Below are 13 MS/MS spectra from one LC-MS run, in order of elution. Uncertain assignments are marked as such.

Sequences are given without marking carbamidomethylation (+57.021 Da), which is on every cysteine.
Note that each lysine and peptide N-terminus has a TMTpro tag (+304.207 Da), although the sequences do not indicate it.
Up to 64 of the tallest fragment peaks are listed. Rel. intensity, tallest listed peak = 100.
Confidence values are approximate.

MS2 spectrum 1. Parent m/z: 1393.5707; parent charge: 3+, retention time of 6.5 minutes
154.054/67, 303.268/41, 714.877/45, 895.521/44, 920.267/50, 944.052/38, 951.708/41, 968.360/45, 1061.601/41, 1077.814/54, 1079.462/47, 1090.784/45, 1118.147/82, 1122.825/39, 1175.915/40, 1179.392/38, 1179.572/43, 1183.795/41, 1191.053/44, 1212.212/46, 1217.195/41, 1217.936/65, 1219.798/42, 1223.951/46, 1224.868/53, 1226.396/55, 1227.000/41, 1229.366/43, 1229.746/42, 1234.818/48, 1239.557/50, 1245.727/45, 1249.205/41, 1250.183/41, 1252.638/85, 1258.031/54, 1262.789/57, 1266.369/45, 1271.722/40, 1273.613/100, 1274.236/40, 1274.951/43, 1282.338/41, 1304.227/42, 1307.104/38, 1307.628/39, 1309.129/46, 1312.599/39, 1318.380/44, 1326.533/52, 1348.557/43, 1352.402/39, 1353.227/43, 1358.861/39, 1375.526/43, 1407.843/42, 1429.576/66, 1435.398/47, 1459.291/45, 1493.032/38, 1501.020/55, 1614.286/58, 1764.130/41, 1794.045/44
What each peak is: none
Best match: not identified

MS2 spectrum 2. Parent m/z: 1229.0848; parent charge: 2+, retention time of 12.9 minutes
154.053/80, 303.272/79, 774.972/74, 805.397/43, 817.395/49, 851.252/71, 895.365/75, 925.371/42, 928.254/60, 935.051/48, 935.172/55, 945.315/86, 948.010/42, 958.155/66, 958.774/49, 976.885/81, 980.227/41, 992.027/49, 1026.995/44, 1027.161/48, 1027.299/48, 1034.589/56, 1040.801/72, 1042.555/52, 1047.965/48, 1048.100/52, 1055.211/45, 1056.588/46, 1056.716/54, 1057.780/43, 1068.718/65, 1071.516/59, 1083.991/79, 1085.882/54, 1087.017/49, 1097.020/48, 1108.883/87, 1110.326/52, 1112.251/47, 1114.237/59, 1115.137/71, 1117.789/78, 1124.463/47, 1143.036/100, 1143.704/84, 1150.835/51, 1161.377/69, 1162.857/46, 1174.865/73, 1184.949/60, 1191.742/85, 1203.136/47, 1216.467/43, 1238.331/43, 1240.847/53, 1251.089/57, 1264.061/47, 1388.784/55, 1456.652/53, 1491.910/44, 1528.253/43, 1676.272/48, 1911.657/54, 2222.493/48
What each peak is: none
Best match: unassigned

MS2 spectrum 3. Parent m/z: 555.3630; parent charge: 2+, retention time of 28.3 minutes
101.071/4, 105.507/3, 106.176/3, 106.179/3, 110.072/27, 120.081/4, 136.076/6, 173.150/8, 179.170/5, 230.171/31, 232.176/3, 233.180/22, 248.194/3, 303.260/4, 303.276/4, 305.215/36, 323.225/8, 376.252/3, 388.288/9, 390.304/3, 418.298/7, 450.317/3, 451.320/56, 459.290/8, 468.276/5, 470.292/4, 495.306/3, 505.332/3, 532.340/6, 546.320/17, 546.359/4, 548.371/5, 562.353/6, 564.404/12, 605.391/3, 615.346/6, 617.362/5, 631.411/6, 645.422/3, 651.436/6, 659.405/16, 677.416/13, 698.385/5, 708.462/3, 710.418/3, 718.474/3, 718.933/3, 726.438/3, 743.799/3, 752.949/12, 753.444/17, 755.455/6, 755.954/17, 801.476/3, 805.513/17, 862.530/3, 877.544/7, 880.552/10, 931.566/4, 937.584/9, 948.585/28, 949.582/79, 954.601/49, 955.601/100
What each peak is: none
Best match: none found

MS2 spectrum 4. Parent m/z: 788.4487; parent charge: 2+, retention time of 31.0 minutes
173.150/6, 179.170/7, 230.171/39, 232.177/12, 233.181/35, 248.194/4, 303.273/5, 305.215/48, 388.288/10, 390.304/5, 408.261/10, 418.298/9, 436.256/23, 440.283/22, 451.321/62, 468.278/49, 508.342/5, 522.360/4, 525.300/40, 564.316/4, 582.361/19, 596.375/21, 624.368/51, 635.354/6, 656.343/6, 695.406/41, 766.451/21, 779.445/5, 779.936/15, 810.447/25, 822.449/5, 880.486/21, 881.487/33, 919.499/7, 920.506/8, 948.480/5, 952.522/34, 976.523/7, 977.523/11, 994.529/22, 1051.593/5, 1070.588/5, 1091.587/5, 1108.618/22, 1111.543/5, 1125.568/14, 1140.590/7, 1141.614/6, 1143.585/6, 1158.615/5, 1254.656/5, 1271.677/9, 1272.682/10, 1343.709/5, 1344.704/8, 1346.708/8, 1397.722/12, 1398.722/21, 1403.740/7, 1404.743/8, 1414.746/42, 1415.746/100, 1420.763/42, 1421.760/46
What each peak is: 451.321 [y1]; 582.361 [y2]; 810.447 [y4]; 881.487 [y5]; 952.522 [y6]; 1051.593 [y7]; 1108.618 [y8]; 468.278 [b1]; 525.300 [b2]; 624.368 [b3]; 695.406 [b4]; 880.486 [b6]; 994.529 [b7]; 1125.568 [b8]; 1091.587 [y8-NH3]; 976.523 [b7-H2O]; 440.283 [a1]; 596.375 [a3]; 779.445 [prec-H2O++]; 779.936 [prec-NH3++]; 305.215 [cleaved tag]
Best match: YGVAANNMK [very strong, 99%]
Calculated monoisotopic mass: 1574.8736 Da
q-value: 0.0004
Protein's organism: Homo sapiens
Residues whose order the peaks leave open: none

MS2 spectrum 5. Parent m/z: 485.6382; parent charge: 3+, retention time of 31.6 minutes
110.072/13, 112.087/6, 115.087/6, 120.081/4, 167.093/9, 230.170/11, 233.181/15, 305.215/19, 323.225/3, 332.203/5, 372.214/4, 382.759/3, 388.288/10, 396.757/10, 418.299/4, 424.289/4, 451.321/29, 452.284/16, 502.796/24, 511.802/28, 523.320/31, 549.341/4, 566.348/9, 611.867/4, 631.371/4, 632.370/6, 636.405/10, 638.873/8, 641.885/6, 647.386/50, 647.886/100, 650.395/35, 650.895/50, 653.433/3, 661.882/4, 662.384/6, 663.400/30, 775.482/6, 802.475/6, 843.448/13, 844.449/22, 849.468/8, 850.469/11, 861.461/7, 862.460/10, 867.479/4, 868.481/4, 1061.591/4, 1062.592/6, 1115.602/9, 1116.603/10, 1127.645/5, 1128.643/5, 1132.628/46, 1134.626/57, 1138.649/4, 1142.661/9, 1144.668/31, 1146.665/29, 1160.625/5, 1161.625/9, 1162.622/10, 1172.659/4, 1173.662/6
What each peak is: 451.321 [y1]; 566.348 [y2]; 663.400 [y3]; 332.203 [y3++]; 452.284 [b1]; 523.320 [b2]; 636.405 [b3]; 396.757 [b4++]; 502.796 [b6++]; 802.475 [y4-NH3]; 775.482 [b4-NH3]; 424.289 [a1]; 112.087 [imm. R-NH3]; 120.081 [imm. F]; 305.215 [cleaved tag]
Best match: FAIRPDK [strong, 85%]
Calculated monoisotopic mass: 1453.8902 Da
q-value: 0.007
Protein's organism: Homo sapiens
Residues whose order the peaks leave open: none

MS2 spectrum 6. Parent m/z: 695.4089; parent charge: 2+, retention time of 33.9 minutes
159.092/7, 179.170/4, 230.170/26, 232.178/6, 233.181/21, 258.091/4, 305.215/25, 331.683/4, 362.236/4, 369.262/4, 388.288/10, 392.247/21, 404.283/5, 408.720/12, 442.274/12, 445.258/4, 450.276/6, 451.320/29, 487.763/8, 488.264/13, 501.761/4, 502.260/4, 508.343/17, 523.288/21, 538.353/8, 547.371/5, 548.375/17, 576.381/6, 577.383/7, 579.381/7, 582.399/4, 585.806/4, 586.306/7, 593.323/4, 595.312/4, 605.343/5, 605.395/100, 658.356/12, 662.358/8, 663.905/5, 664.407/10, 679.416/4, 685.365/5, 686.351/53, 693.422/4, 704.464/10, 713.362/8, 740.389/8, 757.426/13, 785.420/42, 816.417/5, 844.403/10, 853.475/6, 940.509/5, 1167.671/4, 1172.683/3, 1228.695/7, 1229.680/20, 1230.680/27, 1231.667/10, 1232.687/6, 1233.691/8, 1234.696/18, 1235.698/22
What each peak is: none
Best match: unknown

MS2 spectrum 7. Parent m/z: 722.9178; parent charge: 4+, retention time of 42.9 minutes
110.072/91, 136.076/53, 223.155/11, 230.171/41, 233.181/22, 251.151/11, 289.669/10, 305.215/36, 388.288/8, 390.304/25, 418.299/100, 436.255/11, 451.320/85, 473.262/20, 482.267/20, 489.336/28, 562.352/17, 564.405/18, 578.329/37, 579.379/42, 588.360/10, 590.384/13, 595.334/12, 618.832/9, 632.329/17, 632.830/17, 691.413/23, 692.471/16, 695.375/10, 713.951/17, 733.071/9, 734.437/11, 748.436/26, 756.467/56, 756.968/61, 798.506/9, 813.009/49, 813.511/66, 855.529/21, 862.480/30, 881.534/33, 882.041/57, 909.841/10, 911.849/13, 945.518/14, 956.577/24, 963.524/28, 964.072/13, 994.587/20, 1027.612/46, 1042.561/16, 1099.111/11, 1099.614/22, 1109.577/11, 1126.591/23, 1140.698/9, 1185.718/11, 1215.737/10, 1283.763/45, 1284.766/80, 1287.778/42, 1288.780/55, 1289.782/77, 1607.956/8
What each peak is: none
Best match: not identified
Part of the spectrum fits: IATGSFLK (2+), giving 451.320 [y1]; 489.336 [b2]; 564.405 [y2]; 590.384 [b3]; 734.437 [b5]; 798.506 [y4]; 855.529 [y5]; 956.577 [y6]; 994.587 [b7]; 1027.612 [y7]

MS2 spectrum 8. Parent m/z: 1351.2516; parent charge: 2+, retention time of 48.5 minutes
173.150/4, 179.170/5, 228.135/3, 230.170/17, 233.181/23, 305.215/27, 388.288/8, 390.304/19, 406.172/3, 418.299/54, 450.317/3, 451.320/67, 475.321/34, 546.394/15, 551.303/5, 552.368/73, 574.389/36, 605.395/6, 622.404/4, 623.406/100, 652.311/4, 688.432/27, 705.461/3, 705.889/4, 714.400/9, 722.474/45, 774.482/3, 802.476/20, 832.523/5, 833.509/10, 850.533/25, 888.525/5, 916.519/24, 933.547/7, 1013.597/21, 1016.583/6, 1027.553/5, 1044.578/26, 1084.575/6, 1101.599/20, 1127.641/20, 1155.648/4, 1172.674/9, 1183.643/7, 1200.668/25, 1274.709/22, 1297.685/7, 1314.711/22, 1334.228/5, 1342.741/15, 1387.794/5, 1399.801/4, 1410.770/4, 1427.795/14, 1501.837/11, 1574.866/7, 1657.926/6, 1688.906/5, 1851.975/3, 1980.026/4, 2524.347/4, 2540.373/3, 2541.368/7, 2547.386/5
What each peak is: 451.320 [y1]; 552.368 [y2]; 623.406 [y3]; 722.474 [y4]; 850.533 [y5]; 1013.597 [y6]; 1127.641 [y7]; 1274.709 [y8]; 1387.794 [y9]; 1501.837 [y10]; 1657.926 [y12]; 418.299 [b1]; 475.321 [b2]; 574.389 [b3]; 688.432 [b4]; 802.476 [b5]; 916.519 [b6]; 1044.578 [b7]; 1101.599 [b8]; 1200.668 [b9]; 1314.711 [b10]; 1427.795 [b11]; 1574.866 [b12]; 1688.906 [b13]; 1851.975 [b14]; 1980.026 [b15]; 605.395 [y3-H2O]; 832.523 [y5-H2O]; 833.509 [y5-NH3]; 1027.553 [b7-NH3]; 1084.575 [b8-NH3]; 1183.643 [b9-NH3]; 1297.685 [b10-NH3]; 1410.770 [b11-NH3]; 390.304 [a1]; 546.394 [a3]; 774.482 [a5]; 888.525 [a6]; 1016.583 [a7]; 1172.674 [a9]; 1399.801 [a11]; 1342.741 [prec-NH3++]; 228.135 [internal-NI]; 406.172 [internal-NYQ]; 305.215 [cleaved tag]
Best match: LGVNNNQGVNIFNYQVATK [very strong, 99%]
Calculated monoisotopic mass: 2700.4844 Da
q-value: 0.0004
Protein's organism: Homo sapiens
Residues whose order the peaks leave open: none

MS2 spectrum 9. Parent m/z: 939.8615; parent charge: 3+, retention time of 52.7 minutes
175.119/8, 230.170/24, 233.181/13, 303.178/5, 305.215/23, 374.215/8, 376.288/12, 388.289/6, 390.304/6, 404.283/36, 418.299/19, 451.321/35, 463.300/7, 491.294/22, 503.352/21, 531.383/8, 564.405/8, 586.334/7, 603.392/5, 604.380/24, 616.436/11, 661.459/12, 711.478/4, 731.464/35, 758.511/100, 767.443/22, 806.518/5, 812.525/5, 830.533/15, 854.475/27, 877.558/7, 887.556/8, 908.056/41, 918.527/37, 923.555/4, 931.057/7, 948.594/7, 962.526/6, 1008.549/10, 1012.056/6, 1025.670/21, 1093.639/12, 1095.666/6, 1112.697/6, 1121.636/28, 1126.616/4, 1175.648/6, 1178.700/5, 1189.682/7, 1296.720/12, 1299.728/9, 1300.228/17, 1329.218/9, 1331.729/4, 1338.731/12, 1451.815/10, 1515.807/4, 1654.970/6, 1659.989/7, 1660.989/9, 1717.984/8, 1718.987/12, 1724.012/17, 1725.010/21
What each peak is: 175.119 [y1]; 303.178 [y3]; 374.215 [y4]; 806.518 [y5]; 877.558 [y6]; 948.594 [y7]; 1095.666 [y8]; 1515.807 [y11]; 404.283 [b1]; 503.352 [b2]; 616.436 [b3]; 731.464 [b4]; 830.533 [b5]; 887.556 [b6]; 1189.682 [b10]; 1178.700 [y9-CH4SO]; 1338.731 [y10-CH4SO]; 1451.815 [y11-CH4SO]; 812.525 [b5-H2O]; 376.288 [a1]; 918.527 [prec-CH4SO+++]; 305.215 [cleaved tag]
Best match: VVLDVGSGTGILCM[Oxidation]FAAKAGAR [very strong, 99%]
Calculated monoisotopic mass: 2816.5538 Da
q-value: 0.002
Protein's organism: Homo sapiens
Residues whose order the peaks leave open: S7-G10, L12-M14, G20-A21

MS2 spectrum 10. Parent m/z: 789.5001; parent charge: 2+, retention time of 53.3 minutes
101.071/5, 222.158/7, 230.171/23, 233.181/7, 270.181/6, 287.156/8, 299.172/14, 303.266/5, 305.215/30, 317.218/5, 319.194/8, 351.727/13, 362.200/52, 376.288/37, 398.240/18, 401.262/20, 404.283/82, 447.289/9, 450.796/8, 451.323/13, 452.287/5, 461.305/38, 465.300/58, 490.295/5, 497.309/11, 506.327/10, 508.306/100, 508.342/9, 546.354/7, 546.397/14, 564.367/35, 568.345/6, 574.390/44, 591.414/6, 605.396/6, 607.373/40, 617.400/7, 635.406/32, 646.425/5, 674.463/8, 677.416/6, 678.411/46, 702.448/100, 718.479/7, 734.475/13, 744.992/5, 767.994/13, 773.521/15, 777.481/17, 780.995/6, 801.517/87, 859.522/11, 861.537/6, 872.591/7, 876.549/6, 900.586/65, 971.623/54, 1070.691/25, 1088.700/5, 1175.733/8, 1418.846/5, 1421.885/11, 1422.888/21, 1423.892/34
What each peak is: none
Best match: none found

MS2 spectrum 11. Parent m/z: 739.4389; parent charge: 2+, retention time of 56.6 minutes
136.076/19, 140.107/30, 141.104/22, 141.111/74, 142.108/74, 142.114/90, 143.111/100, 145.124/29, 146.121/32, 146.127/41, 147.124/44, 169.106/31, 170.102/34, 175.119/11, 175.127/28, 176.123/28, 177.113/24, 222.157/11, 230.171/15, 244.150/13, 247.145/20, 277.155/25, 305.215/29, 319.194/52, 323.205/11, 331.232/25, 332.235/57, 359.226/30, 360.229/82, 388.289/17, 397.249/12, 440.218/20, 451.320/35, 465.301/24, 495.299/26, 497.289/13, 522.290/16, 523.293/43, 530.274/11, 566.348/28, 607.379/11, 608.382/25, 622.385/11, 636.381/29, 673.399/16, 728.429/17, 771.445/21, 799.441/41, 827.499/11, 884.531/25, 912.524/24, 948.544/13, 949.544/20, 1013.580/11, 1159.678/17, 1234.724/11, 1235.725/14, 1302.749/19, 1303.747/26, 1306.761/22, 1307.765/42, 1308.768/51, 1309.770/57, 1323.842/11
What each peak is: none
Best match: no peptide assigned

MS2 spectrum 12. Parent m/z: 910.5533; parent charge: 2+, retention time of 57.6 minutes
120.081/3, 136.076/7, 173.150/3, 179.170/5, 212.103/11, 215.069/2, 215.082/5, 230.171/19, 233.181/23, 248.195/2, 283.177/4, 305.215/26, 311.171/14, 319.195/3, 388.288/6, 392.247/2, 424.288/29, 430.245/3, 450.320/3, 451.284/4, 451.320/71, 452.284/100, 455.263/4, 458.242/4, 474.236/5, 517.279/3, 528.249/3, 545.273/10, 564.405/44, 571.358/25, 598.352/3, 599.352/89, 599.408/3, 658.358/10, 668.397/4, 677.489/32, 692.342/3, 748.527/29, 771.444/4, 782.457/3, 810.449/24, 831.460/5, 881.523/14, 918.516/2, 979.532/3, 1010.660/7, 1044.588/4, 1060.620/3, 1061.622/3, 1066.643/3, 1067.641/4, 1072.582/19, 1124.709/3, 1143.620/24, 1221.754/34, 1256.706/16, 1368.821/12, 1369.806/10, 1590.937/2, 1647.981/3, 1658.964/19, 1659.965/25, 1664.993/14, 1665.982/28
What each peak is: 451.320 [y1]; 564.405 [y2]; 677.489 [y3]; 748.527 [y4]; 1010.660 [y6]; 1124.709 [y7]; 1221.754 [y8]; 1368.821 [y9]; 452.284 [b1]; 599.352 [b2]; 810.449 [b4]; 1072.582 [b6]; 1143.620 [b7]; 1256.706 [b8]; 424.288 [a1]; 571.358 [a2]; 782.457 [a4]; 1044.588 [a6]; 212.103 [internal-PN]; 311.171 [internal-PNV]; 458.242 [internal-FPNV]; 474.236 [internal-PNVY]; 545.273 [internal-PNVYA]; 658.358 [internal-PNVYAL]; 120.081 [imm. F]; 136.076 [imm. Y]; 305.215 [cleaved tag]
Best match: FFPNVYALLK [very strong, 99%]
Calculated monoisotopic mass: 1819.0893 Da
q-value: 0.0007
Protein's organism: Homo sapiens
Residues whose order the peaks leave open: V5-Y6

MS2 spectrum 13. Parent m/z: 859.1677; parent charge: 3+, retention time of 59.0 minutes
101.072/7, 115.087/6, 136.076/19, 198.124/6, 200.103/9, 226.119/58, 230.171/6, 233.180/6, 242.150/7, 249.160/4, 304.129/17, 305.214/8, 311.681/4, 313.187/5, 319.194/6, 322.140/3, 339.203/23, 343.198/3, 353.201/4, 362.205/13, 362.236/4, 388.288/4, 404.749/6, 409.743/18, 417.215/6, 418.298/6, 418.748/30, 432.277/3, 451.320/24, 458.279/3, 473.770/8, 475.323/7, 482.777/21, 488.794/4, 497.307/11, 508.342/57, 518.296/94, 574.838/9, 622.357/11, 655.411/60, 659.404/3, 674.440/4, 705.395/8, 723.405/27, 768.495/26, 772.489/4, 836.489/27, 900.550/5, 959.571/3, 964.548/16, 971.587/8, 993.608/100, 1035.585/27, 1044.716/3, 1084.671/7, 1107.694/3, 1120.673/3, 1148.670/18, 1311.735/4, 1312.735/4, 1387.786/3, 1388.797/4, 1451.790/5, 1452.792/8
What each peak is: 451.320 [y1]; 508.342 [y2]; 655.411 [y3]; 768.495 [y4]; 993.608 [y6]; 497.307 [y6++]; 362.236 [b1]; 475.323 [b2]; 622.357 [b3]; 723.405 [b4]; 836.489 [b5]; 964.548 [b6]; 1035.585 [b7]; 1148.670 [b8]; 1311.735 [b9]; 488.794 [y6-NH3++]; 659.404 [b4-CH4SO]; 705.395 [b4-H2O]; 772.489 [b5-CH4SO]; 900.550 [b6-CH4SO]; 971.587 [b7-CH4SO]; 1084.671 [b8-CH4SO]; 1451.790 [b11-H2O]; 1120.673 [a8]; 198.124 [internal-PQ-CO]; 200.103 [internal-QA]; 226.119 [internal-PQ]; 242.150 [internal-LQ]; 304.129 [internal-YGT-H2O]; 313.187 [internal-LQA]; 322.140 [internal-YGT]; 339.203 [internal-IPQ]; 343.198 [internal-TLQ]; 101.072 [imm. Q]; 136.076 [imm. Y]; 305.214 [cleaved tag]; 1312.735 [b9 13C]; 1452.792 [b11-H2O 13C]
Best match: GLM[Oxidation]TLQALYGTIPQIFGK [very strong, 99%]
Calculated monoisotopic mass: 2574.4741 Da
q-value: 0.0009
Protein's organism: Homo sapiens
Residues whose order the peaks leave open: G10-I12, P13-Q14

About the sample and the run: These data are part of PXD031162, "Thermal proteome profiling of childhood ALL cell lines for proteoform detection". In terms of species, the sample is from Homo sapiens. Experimental condition: material: cells; health: childhood B cell precursor acute lymphoblastic leukemia; extract: soluble protein after heat treatment; fraction: 56. Protein cleavage by trypsin. Acquisition details: instrument Q Exactive HF, fragmentation HCD.